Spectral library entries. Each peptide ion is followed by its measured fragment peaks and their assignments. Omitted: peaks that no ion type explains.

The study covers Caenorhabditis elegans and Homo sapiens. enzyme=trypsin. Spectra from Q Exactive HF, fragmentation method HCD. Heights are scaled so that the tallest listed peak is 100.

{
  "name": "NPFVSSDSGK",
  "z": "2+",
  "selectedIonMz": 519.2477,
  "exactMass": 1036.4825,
  "peak_list": [
  {"mz": 72.082, "intensity": 30, "annotation": "imm. V"},
  {"mz": 84.081, "intensity": 31, "annotation": "imm. K-NH3"},
  {"mz": 87.056, "intensity": 10, "annotation": "a1"},
  {"mz": 120.081, "intensity": 52, "annotation": "imm. F"},
  {"mz": 129.102, "intensity": 47, "annotation": "y1-H2O"},
  {"mz": 130.087, "intensity": 25, "annotation": "y1-NH3"},
  {"mz": 147.113, "intensity": 41, "annotation": "y1"},
  {"mz": 184.108, "intensity": 21, "annotation": "a2"},
  {"mz": 186.124, "intensity": 7, "annotation": "y2-H2O"},
  {"mz": 195.076, "intensity": 18, "annotation": "b2-NH3"},
  {"mz": 204.135, "intensity": 28, "annotation": "y2"},
  {"mz": 212.103, "intensity": 23, "annotation": "b2"},
  {"mz": 217.134, "intensity": 34, "annotation": "int. PF-CO"},
  {"mz": 219.150, "intensity": 19, "annotation": "int. FV-CO"},
  {"mz": 245.129, "intensity": 24, "annotation": "int. PF"},
  {"mz": 247.144, "intensity": 5, "annotation": "int. FV"},
  {"mz": 291.166, "intensity": 56, "annotation": "y3"},
  {"mz": 341.160, "intensity": 14, "annotation": "b3-H2O"},
  {"mz": 342.144, "intensity": 28, "annotation": "b3-NH3"},
  {"mz": 344.199, "intensity": 5, "annotation": "int. PFV"},
  {"mz": 359.171, "intensity": 23, "annotation": "b3"},
  {"mz": 406.194, "intensity": 11, "annotation": "y4"},
  {"mz": 462.227, "intensity": 19, "annotation": "y9²⁺"},
  {"mz": 493.225, "intensity": 20, "annotation": "y5"},
  {"mz": 562.249, "intensity": 9, "annotation": "y6-H2O"},
  {"mz": 580.258, "intensity": 100, "annotation": "y6"},
  {"mz": 661.317, "intensity": 6, "annotation": "y7-H2O"},
  {"mz": 679.326, "intensity": 58, "annotation": "y7"},
  {"mz": 826.396, "intensity": 30, "annotation": "y8"}
]
}
Estimated confidence: confident

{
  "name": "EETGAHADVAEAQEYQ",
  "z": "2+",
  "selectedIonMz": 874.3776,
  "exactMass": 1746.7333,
  "peak_list": [
  {"mz": 130.050, "intensity": 38, "annotation": "y1-NH3"},
  {"mz": 136.076, "intensity": 83, "annotation": "imm. Y"},
  {"mz": 147.076, "intensity": 100, "annotation": "y1"},
  {"mz": 241.081, "intensity": 19, "annotation": "b2-H2O"},
  {"mz": 293.113, "intensity": 21, "annotation": "y2-NH3"},
  {"mz": 310.140, "intensity": 70, "annotation": "y2"},
  {"mz": 357.176, "intensity": 21, "annotation": "int. ADVA"},
  {"mz": 488.191, "intensity": 33, "annotation": "b5"},
  {"mz": 811.325, "intensity": 26, "annotation": "b8"},
  {"mz": 910.396, "intensity": 43, "annotation": "b9"},
  {"mz": 981.441, "intensity": 24, "annotation": "b10"},
  {"mz": 1092.465, "intensity": 28, "annotation": "b11-H2O"},
  {"mz": 1110.474, "intensity": 52, "annotation": "b11"},
  {"mz": 1181.523, "intensity": 25, "annotation": "b12"},
  {"mz": 1292.533, "intensity": 24, "annotation": "b13-NH3"},
  {"mz": 1438.610, "intensity": 21, "annotation": "b14"}
]
}
Estimated confidence: confident